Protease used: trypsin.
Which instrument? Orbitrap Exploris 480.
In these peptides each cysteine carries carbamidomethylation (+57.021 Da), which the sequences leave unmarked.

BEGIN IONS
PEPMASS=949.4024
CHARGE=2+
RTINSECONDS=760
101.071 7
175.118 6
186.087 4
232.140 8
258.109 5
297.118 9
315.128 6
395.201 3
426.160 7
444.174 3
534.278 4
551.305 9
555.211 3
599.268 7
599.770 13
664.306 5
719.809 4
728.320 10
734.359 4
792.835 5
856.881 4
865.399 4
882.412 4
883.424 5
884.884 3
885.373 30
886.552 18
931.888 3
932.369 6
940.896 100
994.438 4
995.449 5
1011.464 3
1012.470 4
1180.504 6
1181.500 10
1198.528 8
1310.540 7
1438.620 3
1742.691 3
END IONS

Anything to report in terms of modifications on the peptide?
No, there is none to report.

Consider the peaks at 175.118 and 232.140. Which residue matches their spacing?
The gap comes to 57.022. The residue that fits is glycine (G), residue mass 57.021.

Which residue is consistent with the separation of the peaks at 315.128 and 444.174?
The difference is 129.046, which corresponds to glutamate (E), residue mass 129.043.

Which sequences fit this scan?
{"EGQEQEGEEMAEYRGR": 0.99}

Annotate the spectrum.
| m/z | ion |
|---|---|
| 101.071 | imm. Q |
| 175.118 | y1 |
| 186.087 | GQ internal |
| 232.140 | y2 |
| 258.109 | QE internal |
| 297.118 | b3-H2O |
| 315.128 | b3 |
| 426.160 | b4-H2O |
| 444.174 | b4 |
| 534.278 | y4-NH3 |
| 551.305 | y4 |
| 599.268 | y10++ |
| 734.359 | y6-NH3 |
| 865.399 | y7-NH3 |
| 884.884 | y15++ |
| 940.896 | prec-NH3++ |
| 994.438 | y8-NH3 |
| 1011.464 | y8 |
| 1012.470 | y8 13C |
| 1180.504 | y10-NH3 |

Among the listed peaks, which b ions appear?
b3 and b4.

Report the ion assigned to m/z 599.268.
At m/z 599.268 the ion is y10++, which denotes the last 10 residues (GEEMAEYRGR), charge 2+.